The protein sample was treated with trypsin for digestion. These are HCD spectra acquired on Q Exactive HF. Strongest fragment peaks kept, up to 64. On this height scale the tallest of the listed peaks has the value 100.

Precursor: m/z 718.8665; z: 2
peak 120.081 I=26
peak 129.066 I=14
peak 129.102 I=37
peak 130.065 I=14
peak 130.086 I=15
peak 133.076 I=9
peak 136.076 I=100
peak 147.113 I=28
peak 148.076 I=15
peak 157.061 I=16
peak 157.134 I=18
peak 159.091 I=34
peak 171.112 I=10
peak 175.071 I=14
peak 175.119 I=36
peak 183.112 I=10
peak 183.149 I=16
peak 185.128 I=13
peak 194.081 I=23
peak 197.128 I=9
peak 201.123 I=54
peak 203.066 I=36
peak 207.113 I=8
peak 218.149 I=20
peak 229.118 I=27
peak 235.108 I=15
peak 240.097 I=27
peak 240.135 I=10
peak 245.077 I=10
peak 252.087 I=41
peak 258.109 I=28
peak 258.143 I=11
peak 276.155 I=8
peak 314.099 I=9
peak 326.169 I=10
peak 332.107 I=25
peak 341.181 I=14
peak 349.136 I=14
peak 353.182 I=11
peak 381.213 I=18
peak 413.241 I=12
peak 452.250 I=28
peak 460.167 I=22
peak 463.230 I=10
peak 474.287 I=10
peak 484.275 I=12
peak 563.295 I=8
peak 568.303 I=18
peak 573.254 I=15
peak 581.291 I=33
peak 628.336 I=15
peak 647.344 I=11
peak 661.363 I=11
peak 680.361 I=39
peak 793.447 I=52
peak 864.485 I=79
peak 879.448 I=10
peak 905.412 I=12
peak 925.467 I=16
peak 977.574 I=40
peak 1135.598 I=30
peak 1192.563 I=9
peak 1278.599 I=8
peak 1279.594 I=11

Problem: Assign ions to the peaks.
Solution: 136.076 immonium Y | 864.485 y8 | 201.123 y2-17 | 793.447 y7 | 977.574 y9 | 680.361 y6 | 129.102 y1-18 | 203.066 b2 | 581.291 y5 | 147.113 y1 | 452.250 y4 | 258.109 internal EQ | 240.097 internal EQ-18 | 229.118 internal VE | 332.107 b3 | 460.167 b4 | 218.149 y2 | 381.213 y3 | 157.134 internal LA-28 | 235.108 internal AY | 130.086 y1-17 | 573.254 b5 | 175.071 a2 | 185.128 internal LA | 413.241 internal ALVE | 245.077 internal DE | 314.099 b3-18 | 207.113 internal AY-28

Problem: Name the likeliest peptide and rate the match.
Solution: SDEQLALVEAYAK
Conf.: 99%

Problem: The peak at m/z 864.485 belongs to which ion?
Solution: Ion y8 is the peak at m/z 864.485: the last 8 residues (ALVEAYAK), charge 1+.

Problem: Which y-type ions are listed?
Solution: y1, y2, y3, y4, y5, y6, y7, y8 and y9.